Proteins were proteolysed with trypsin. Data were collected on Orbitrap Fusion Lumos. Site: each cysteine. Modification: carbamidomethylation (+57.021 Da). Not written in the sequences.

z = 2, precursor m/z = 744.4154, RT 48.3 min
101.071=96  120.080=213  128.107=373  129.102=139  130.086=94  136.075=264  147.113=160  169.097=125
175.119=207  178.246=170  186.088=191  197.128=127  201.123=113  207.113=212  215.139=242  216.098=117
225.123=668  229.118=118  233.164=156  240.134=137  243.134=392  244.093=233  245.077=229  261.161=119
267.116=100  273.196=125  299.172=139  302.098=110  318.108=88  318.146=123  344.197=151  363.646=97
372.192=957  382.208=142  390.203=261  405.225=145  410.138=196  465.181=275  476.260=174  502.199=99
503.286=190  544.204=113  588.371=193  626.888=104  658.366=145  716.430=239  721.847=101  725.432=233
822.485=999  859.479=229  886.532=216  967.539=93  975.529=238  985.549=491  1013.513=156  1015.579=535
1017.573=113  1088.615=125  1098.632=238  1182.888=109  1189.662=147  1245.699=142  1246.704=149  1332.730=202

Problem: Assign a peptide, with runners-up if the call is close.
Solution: {"(ac)-ISFIYPHAVASLK": 0.85}

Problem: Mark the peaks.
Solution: y(8) = 822.485 | b(3)-H2O = 372.192 | b(2)-H2O = 225.123 | y(9) = 985.549 | b(2) = 243.134 | a(1) = 128.107 | immonium Y = 136.075 | b(3) = 390.203 | a(2) = 215.139 | y(10) = 1098.632 | y(7) = 725.432 | immonium F = 120.080 | y(12) = 1332.730 | y(6) = 588.371 | b(4) = 503.286 | internal PHAVA = 476.260 | y(1) = 147.113 | internal FI-CO = 233.164 | y(11) iso1 = 1246.704 | internal PHAV = 405.225 | y(11) = 1245.699 | y(1)-H2O = 129.102 | internal FI = 261.161 | internal SL = 201.123 | y(1)-NH3 = 130.086 | y(9)-H2O = 967.539

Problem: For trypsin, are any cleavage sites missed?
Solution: Missed cleavages: none.